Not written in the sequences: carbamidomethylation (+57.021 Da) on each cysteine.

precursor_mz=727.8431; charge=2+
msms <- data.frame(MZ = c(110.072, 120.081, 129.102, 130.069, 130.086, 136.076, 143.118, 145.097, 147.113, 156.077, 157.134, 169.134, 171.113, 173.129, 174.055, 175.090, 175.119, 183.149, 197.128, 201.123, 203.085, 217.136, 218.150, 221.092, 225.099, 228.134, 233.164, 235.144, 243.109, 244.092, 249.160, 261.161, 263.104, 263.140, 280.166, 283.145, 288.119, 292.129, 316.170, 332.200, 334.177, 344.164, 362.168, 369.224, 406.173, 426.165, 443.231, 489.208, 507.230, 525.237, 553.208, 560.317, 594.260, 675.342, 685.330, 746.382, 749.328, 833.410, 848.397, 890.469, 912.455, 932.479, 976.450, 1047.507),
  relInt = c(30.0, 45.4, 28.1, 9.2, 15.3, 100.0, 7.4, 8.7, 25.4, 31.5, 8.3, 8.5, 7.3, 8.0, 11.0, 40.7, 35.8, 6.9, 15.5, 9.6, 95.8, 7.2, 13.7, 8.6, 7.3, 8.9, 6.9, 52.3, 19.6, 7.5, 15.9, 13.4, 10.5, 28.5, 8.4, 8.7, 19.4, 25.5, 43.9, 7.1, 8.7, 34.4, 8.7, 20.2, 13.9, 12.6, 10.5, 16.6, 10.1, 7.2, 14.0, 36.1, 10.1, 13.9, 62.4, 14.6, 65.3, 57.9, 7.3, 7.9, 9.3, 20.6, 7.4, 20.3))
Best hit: MALYGAVPVM(ox)YSH
Confidence in the match: very strong
Molecular formula: C66H99N15O18S2
Error: -1.2 ppm
Share of listed intensity explained: 50%
Cleavages seen: 9 of 12
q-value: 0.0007
Neutral mass: 1453.672 Da
Matched peaks: immonium Y at 136.076 | b2 at 203.085 | y6 at 749.328 | y6-CH4SO at 685.330 | b3 at 316.170 | a2 at 175.090 | int PVM(ox) at 344.164 | y1 at 156.077 | immonium H at 110.072 | int YGA at 292.129 | y2 at 243.109 | y4-CH4SO at 489.208 | y4 at 553.208 | y3 at 406.173 | int VPVM(ox) at 443.231 | int PVM(ox)Y at 507.230 | int PVM(ox)YS at 594.260 | y9-CH4SO at 912.455 | int GAV at 228.134 | int LYG at 334.177 | y9 at 976.450 | y7 at 848.397 | y2-H2O at 225.099

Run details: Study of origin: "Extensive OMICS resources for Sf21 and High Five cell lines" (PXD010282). The study's record names Spodoptera frugiperda and Trichoplusia ni. Recorded for this sample: strain: Sf21; material: cells; extract: tryptic peptides, high pH reversed-phase prefractionated; method: MaxQuant Andromeda peak list, HCD FTMS. The protease used was trypsin. Fragment peaks have been charge-reduced to 1+ wherever their charge could be determined.